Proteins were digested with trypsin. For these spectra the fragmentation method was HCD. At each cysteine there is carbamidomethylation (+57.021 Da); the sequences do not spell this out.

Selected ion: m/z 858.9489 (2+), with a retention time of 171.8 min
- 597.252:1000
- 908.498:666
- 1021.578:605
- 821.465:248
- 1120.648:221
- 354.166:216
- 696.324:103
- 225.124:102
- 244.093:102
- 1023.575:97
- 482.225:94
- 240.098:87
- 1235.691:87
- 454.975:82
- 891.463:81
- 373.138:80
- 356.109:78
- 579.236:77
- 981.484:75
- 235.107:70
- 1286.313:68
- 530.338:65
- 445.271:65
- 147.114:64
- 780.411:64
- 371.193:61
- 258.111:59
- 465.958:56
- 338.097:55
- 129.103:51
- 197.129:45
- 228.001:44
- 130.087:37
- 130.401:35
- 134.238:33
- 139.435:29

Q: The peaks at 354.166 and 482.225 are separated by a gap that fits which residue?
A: It works out to 128.059, which fits glutamine (Q) (residue mass 128.059).

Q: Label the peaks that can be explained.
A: 597.252 is b5, 908.498 is y7, 1021.578 is y8, 821.465 is y6, 1120.648 is y9, 354.166 is b3, 696.324 is b6, 225.124 is b2, 244.093 is internal QD, 482.225 is b4, 240.098 is internal EQ-18, 891.463 is y7-17, 373.138 is internal EQD, 579.236 is b5-18, 530.338 is y4, 147.114 is y1, 371.193 is internal LEQ, 258.111 is internal EQ, 129.103 is y1-18, 197.129 is a2, 130.087 is y1-17

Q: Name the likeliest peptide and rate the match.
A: (-17.03)-QLEQDVLSYQNLRK
Conf.: 99%
Other candidates: none